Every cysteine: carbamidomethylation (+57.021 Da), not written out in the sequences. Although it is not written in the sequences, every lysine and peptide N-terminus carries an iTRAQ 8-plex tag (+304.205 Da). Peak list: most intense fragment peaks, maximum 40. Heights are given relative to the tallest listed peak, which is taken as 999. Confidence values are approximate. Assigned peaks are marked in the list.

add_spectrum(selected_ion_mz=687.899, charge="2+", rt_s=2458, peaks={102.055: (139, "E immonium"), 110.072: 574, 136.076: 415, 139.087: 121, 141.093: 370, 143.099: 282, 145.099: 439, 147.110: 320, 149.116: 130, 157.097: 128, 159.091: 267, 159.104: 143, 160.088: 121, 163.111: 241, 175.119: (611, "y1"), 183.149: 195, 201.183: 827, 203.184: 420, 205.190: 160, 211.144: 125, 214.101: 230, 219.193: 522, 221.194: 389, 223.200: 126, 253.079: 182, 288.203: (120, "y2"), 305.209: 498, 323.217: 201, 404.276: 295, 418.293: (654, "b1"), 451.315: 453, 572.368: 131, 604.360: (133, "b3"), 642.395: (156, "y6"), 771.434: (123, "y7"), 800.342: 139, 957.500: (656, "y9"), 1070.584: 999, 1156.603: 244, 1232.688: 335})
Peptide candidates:
- LGEELSGPLR (99%)
Modified residues: only the fixed ones | Chemical formula: C53[13C]7H103N16[15N]O19 | Monoisotopic mass: 1373.7821 Da | Share of listed intensity explained: 21% | Bonds covered: 5 of 9 | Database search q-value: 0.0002 | Order not fixed by the main ion series: G2-E3, L5-P8

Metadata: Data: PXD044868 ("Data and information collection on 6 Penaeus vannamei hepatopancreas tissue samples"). Biological source: Penaeus vannamei. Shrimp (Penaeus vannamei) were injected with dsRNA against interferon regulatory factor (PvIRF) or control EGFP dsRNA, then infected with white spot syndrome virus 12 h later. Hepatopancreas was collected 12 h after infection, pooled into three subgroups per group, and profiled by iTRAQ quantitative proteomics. Digestion: trypsin. Run on Q Exactive HF.